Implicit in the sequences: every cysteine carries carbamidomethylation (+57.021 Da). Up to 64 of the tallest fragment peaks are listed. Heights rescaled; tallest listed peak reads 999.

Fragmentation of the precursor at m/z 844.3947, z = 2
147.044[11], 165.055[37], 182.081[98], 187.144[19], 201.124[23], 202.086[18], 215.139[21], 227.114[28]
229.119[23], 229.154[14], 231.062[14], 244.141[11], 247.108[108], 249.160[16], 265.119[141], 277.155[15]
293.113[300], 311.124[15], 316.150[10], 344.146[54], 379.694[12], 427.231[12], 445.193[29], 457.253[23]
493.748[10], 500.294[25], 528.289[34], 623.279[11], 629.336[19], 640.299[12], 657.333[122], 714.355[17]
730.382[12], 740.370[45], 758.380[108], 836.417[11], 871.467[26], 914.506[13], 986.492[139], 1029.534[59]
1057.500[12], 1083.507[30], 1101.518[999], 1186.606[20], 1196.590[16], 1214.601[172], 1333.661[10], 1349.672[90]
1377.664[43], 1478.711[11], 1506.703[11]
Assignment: SRVNAETLDDIYEY (confident)
Modified residues: none; Chemical formula: C73H110N18O28; Bond coverage: 11 of 13; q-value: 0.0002; Cleavage: one end was not made by the enzyme
Annotation:
147.044[11] ?, 165.055[37] ?, 182.081[98] y1, 187.144[19] TL-CO internal, 201.124[23] LD-CO internal, 202.086[18] ?, 215.139[21] TL internal, 227.114[28] b2-NH3
229.119[23] LD internal, 229.154[14] ?, 231.062[14] DD internal, 244.141[11] b2, 247.108[108] ?, 249.160[16] IY-CO internal, 265.119[141] ?, 277.155[15] IY internal
293.113[300] y2-H2O, 311.124[15] y2, 316.150[10] ?, 344.146[54] LDD internal, 379.694[12] b7++, 427.231[12] b8-H2O++, 445.193[29] TLDD internal, 457.253[23] b4
493.748[10] b9++, 500.294[25] a5, 528.289[34] b5, 623.279[11] ?, 629.336[19] a6, 640.299[12] b6-NH3, 657.333[122] b6, 714.355[17] ?
730.382[12] a7, 740.370[45] b7-H2O, 758.380[108] b7, 836.417[11] ?, 871.467[26] b8, 914.506[13] ?, 986.492[139] b9, 1029.534[59] ?
1057.500[12] ?, 1083.507[30] b10-H2O, 1101.518[999] b10, 1186.606[20] a11, 1196.590[16] b11-H2O, 1214.601[172] b11, 1333.661[10] ?, 1349.672[90] a12
1377.664[43] b12, 1478.711[11] a13, 1506.703[11] b13

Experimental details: Organism of origin: Caenorhabditis elegans. Experimental condition: strain: syp-4::ha(ie29); gfp::cosa-1(meIs8); genotype: HA-tagged SYP-4, GFP-tagged COSA-1; material: meiotic nuclei from germline; time: young adult (48 hours after L1); medium: peptone-enriched nematode growth medium with E. coli OP50; treatment: bait: anti-HA antibody (SYP-4::HA); extract: anti-HA immunoprecipitation, in-gel digestion. The protease here was chymotrypsin.